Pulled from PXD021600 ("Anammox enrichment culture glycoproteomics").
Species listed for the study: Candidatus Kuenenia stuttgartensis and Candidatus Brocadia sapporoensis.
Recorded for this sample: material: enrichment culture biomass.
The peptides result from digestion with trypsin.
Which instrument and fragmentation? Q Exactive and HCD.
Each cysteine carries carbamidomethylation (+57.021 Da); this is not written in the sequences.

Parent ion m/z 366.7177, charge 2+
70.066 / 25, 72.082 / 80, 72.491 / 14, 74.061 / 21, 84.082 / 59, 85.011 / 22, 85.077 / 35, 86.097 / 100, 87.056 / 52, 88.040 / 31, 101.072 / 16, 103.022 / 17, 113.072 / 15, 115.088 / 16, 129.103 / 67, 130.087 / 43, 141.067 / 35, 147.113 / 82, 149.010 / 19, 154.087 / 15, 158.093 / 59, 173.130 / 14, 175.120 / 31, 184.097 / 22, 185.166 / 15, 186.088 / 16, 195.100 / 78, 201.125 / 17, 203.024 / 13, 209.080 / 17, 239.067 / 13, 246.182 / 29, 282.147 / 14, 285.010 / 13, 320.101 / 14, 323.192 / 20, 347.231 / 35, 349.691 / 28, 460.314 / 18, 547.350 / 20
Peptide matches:
- NASITVK (prob. 99%)
Modifications: none; Elemental formula: C31H57N9O11; Matched intensity: 57%; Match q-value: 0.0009; From protein: Exported protein (KsCSTR_20780, Q1Q2W2); Neutral mass: 731.421 Da; Stretches of unproven order: N1-A2
Peak annotations: {"72.082": "Imm-V", "74.061": "Imm-T", "84.082": "Imm-K-17", "86.097": "Imm-L/I", "87.056": "a1", "129.103": "y1-18", "130.087": "y1-17", "147.113": "y1", "158.093": "a2", "173.130": "int(SI-28)", "186.088": "b2", "201.125": "int(SI)", "246.182": "y2", "347.231": "y3", "460.314": "y4", "547.350": "y5"}